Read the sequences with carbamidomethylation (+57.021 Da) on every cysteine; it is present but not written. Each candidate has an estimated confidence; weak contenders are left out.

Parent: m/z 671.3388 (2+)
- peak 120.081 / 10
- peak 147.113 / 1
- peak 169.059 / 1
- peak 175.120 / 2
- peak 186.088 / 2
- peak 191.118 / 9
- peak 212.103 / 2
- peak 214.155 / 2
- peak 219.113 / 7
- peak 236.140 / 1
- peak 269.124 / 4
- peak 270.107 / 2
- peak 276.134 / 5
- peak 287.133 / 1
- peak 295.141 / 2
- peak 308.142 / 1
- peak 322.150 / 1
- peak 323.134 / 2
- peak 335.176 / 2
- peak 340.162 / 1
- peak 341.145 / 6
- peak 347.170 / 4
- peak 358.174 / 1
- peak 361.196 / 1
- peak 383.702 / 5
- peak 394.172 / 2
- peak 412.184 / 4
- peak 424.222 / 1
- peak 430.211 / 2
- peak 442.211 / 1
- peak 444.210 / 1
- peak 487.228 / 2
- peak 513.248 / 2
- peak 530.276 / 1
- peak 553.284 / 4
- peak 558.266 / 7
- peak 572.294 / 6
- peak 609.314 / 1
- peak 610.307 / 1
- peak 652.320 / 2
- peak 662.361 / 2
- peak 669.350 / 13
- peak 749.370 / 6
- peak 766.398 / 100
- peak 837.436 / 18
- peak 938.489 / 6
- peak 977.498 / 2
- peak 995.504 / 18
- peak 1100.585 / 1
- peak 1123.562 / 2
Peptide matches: {"AFQGTAPPPNWR": "confident"}
Mods: none
Chemical formula: C62H88N18O16
Calculated mass: 1340.6626 Da
Precursor mass error: +0.4 ppm
Protein: Cell cycle control protein 50B (TMEM30B, Q3MIR4)
Residues: 219-230
Species: Homo sapiens
Fragment assignments: 175.12 y1+; 361.20 y2+; 572.29 y4+; 669.35 y5+; 766.40 y6+; 383.70 y6++; 837.44 y7+; 938.49 y8+; 995.50 y9+; 1123.56 y10+; 219.11 b2+; 347.17 b3+; 652.32 y5-NH3+; 749.37 y6-NH3+; 977.50 y9-H2O+; 553.28 y10-H2O++; 487.23 b5-H2O+; 558.27 b6-H2O+; 191.12 a2+; 186.09 int(QG); 212.10 int(PN); 269.12 int(QGT-H2O); 276.13 int(FQ); 287.13 int(QGT); 358.17 int(QGTA); 120.08 immonium F

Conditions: The biological source of the sample is Homo sapiens. Fragmentation method: HCD.